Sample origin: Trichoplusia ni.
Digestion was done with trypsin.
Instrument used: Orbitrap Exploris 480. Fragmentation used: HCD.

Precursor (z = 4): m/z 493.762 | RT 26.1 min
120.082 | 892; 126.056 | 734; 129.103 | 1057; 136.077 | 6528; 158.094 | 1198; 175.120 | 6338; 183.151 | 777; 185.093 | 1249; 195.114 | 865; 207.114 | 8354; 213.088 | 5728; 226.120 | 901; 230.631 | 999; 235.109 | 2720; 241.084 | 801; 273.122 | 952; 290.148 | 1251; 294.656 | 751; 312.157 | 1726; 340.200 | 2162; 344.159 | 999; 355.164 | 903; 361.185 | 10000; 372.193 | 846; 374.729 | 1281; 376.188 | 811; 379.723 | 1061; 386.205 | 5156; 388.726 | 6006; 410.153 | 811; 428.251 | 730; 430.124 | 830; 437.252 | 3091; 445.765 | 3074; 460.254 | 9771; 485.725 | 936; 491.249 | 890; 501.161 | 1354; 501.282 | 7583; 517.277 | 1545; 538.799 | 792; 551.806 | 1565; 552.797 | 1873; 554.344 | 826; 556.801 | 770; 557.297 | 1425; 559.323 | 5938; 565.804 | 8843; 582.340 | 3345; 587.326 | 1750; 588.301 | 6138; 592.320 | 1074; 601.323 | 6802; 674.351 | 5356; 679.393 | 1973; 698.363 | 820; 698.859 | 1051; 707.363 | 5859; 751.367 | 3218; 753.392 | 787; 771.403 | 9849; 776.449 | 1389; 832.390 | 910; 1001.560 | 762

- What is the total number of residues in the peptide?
  18 residues in total.

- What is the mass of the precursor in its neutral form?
  That works out to 1971.019 Da: (m/z − 1.00728) × 4.

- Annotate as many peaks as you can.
  361.185: y3+ | 771.403: y7+ | 460.254: y4+ | 565.804: b10++ | 501.282: b9++ | 601.323: b11++ | 175.120: y1+ | 388.726: b7++ | 559.323: y5+ | 707.363: b13++ | 213.088: int PD | 674.351: y6+ | 386.205: y7++ | 582.340: b5+ | 437.252: b8++ | 340.200: b6++ | 679.393: b6+ | 312.157: int PDV | 557.297: b10-NH3++ | 776.449: b7+ | 290.148: y2+ | 185.093: int PD-CO | 158.094: y1-NH3+ | 592.320: b11-H2O++ | 379.723: b7-H2O++ | 698.859: b13-H2O++ isotope | 230.631: y4++ | 344.159: y3-NH3+ | 273.122: y2-NH3+ | 355.164: int PQE | 226.120: int PQ | 195.114: int PP | 554.344: a5+ | 698.363: b13-H2O++ | 753.392: y7-H2O+ | 556.801: b10-H2O++ | 1001.560: b9+ | 428.251: b8-H2O++

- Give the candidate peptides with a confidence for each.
  ERKPAPPPQEAPDVVADR (near certain)

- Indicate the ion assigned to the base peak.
  It is y3+ at m/z 361.185: the last 3 residues (ADR), charge 1+.

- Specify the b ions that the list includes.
  b5, b6, b7, b8, b9, b10, b11 and b13.